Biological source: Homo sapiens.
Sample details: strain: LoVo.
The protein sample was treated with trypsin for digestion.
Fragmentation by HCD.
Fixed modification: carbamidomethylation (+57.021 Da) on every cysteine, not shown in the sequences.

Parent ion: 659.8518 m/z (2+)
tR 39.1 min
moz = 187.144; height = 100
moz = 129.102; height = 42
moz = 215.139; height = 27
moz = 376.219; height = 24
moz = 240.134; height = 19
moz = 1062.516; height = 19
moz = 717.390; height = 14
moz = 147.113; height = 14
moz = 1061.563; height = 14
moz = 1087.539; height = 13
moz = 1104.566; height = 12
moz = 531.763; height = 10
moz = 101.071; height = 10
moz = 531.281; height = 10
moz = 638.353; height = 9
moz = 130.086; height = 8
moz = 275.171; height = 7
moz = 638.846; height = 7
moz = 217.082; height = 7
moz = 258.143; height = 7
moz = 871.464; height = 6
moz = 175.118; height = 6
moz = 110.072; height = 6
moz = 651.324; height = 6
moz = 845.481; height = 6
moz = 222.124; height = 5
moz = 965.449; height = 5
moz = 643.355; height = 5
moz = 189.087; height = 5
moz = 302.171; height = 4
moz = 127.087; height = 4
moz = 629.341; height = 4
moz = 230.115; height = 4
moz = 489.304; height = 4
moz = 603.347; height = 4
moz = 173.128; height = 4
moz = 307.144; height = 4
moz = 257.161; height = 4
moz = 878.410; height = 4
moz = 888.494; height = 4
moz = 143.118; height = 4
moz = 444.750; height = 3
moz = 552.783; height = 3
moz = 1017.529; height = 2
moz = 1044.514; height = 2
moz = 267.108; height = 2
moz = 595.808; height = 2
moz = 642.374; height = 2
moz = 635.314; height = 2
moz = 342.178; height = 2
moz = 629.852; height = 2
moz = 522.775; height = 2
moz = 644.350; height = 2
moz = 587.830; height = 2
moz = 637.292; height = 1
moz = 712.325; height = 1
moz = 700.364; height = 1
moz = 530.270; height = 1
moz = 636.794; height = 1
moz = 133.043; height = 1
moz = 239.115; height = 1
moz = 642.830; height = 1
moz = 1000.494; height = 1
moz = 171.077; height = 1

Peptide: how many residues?
11 residues in total.

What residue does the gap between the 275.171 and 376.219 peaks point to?
Gap: 101.048 | Match: threonine (T) | Residue mass: 101.048

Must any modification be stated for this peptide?
Yes. To report: carbamylation on the N-terminus.

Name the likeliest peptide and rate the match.
[Carbamyl]-TLSEKNNITQK
Est. probability: 90%
Alternatives: TLSEK[Carbamyl]NNITQK (5%)
The fragments leave the site open.

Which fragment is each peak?
101.071 → imm Q
129.102 → y(1)-H2O
130.086 → y(1)-NH3
147.113 → y(1)
240.134 → b(2)-H2O
257.161 → y(2)-H2O
258.143 → b(2)
275.171 → y(2)
302.171 → y(5)++
342.178 → int(NNI)
376.219 → y(3)
489.304 → y(4)
522.775 → b(9)++
531.281 → y(9)++
587.830 → y(10)++
603.347 → y(5)
700.364 → y(6)-NH3
717.390 → y(6)
845.481 → y(7)
1044.514 → b(9)
1061.563 → y(9)

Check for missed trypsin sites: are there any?
Cleavage was missed after K5, for a total of 1.

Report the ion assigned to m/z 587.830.
m/z 587.830 corresponds to y(10)++, i.e. the last 10 residues (LSEKNNITQK), charge 2+.